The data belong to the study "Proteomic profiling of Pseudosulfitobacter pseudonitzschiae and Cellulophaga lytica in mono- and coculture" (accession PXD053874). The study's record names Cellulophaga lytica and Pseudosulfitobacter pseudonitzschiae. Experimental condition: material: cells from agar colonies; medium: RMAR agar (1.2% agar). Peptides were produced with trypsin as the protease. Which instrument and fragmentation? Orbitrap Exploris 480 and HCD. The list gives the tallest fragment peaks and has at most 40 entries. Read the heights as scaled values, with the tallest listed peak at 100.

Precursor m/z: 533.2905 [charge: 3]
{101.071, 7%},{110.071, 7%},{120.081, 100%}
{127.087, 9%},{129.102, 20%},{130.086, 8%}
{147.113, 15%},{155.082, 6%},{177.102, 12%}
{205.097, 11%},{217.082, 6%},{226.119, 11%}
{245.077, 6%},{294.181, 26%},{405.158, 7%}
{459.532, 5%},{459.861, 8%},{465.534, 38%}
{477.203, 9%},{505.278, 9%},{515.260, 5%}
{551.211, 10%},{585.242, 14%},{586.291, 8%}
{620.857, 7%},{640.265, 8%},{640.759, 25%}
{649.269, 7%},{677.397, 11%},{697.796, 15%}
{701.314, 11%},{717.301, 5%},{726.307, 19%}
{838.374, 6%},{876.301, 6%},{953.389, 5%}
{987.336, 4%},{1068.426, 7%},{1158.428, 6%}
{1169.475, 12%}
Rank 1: DELNQLKDIERPK - strong
PTMs: none
Bonds covered: 3 of 12
Annotation: 101.071: Imm-Q; 129.102: y1-H2O; 130.086: y1-NH3; 147.113: y1; 217.082: a2; 245.077: b2; 620.857: y10^2; 677.397: y11^2
Probably co-isolated: FGPQTDDHDYEFK (3+), giving 205.097: b2; 294.181: y2; 586.291: y4; 701.314: y5; 838.374: y6; 1068.426: y8; 1169.475: y9